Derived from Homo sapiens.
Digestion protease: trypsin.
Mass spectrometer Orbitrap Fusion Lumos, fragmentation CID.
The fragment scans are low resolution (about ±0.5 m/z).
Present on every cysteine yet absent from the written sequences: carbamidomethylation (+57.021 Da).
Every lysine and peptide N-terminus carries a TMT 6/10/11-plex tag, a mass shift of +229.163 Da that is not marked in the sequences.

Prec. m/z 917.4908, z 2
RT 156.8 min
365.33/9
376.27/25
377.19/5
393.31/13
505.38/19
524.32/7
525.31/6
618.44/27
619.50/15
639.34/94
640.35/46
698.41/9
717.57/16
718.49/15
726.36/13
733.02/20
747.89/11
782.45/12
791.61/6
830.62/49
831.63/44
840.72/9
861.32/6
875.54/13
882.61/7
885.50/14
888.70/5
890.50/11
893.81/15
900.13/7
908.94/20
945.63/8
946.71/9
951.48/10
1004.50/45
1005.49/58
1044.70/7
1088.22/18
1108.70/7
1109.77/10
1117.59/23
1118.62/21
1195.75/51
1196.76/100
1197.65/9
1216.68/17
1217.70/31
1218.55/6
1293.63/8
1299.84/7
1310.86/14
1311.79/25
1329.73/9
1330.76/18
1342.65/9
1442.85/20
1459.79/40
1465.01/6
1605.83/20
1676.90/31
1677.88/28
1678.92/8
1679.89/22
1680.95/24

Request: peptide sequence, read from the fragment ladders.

For the precursor at m/z 917.4908 in charge state 2+, the neutral mass is 1832.967 Da.

y ladder as read from the C-terminus, with water plus a proton (19.018) as the base:
y1 376.27: +357.25 = K(+229.16)
y2 505.38: +129.11 = E
y3 618.44: +113.06 = L/I
y4 717.57: +99.13 = V
y5 830.62: +113.05 = L/I
y6 945.63: +115.01 = D
y7 1108.70: +163.07 = Y
y8 1195.75: +87.05 = S
y9 1310.86: +115.11 = D
From the last y ion to the intact peptide (MH+): 523.11 = possibly F + F, or F + M(+15.99), or M + Y, or M(+15.99) + M(+15.99), after taking off the terminal +229.16

b series, reading in from the N-terminus, initial value a proton (1.007):
b1 393.31: +392.30 = Y with the terminal +229.16
b2 524.32: +131.01 = M
b3 639.34: +115.02 = D
b4 726.36: +87.02 = S
b6 1004.50: +278.14 = possibly D + Y, or F + M, or M + M(+15.99)
b7 1117.59: +113.09 = L/I
b8 1216.68: +99.09 = V
b9 1329.73: +113.05 = L/I
Gap between the last b ion and the whole peptide (MH+, less water): 486.23 = possibly E + K(+229.16)

Sequence matched: YMDSYDIVLEK (theoretical mass 1832.964 Da). Telling L from I takes more than these masses.

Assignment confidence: 0.99
Annotation:
  639.34 b3+
  1195.75 y8+
  830.62 y5+
  640.35 b3+ isotope
  1004.50 b6+
  618.44 y3+
  376.27 y1+
  1311.79 b9-H2O+
  1117.59 b7+
  505.38 y2+
  1216.68 b8+
  717.57 y4+
  1310.86 y9+
  393.31 b1+
  726.36 b4+
  698.41 a4+
  365.33 a1+
  1329.73 b9+
  945.63 y6+
  1293.63 y9-NH3+
  524.32 b2+
  1108.70 y7+
  377.19 y1+ isotope